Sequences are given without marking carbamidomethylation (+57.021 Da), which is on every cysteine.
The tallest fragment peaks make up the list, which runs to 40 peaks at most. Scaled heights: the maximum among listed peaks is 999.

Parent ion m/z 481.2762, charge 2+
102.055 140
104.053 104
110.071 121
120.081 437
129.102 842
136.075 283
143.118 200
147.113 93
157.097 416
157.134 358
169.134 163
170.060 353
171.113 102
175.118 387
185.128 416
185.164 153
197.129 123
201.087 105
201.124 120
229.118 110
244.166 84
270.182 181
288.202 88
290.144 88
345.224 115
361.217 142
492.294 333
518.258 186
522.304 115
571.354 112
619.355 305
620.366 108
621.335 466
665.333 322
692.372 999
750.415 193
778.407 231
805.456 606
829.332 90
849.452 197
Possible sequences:
1. GVLAEFGLR (confident)
Formula: C44H72N12O12
Calculated mass: 960.5393 Da
Precursor error: -1.5 ppm
Intensity explained: 62%
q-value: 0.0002
From protein: nitrile hydratase (nthA, Q1MEA0)
Order not shown by the fragments: G1-V2
Labelled peaks: 102.06 = immonium E, 120.08 = immonium F, 129.10 = a2, 143.12 = internal GL-CO, 157.10 = b2, 157.13 = internal LA-CO, 171.11 = internal GL, 175.12 = y1, 185.13 = internal LA, 201.09 = internal AE, 270.18 = b3, 288.20 = y2, 345.22 = y3, 492.29 = y4, 621.34 = y5, 692.37 = y6, 805.46 = y7

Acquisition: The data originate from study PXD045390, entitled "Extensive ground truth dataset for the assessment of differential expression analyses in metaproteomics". The protease used was trypsin. Acquisition details: instrument Orbitrap Exploris 480, fragmentation HCD.